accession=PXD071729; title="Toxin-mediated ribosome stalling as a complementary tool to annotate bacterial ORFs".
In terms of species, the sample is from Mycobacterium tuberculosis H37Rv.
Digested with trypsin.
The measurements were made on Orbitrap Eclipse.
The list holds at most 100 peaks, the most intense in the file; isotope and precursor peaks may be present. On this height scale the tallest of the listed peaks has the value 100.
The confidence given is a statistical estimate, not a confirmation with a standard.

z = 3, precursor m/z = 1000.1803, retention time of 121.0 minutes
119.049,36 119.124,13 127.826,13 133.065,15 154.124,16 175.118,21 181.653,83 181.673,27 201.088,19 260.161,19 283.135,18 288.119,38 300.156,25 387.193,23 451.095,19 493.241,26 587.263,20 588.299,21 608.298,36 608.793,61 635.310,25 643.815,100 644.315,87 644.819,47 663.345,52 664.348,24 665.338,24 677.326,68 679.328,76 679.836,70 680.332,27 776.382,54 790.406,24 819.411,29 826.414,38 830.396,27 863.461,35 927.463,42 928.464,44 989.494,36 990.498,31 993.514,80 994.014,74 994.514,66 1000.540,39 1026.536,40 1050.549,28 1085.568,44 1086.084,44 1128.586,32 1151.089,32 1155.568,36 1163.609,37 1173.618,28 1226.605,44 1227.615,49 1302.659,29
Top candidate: SAEVEALEALPDTEIKEALQALPEEFR, probable, 90%
Modified residues: none; Calculated monoisotopic mass: 2997.5183 Da; Precursor mass error: +0.3 ppm; Backbone bonds with an ion: 11 of 26; From protein: ECF RNA polymerase sigma factor SigH (sigH, P9WGH9); Position in protein: 127-153; Species: Mycobacterium tuberculosis; Observed mass: 2997.519 Da
Peak annotations: 993.514 y17++ | 994.014 y17++ M+1 | 677.326 y5 | 994.514 y17++ M+2 | 1085.568 y19++ | 288.119 b3 | 989.494 y8 | 990.498 y8 M+1 | 1302.659 y11 | 1173.618 y10 | 300.156 AEV internal | 790.406 y6 | 387.193 b4 | 175.118 y1 | 587.263 b6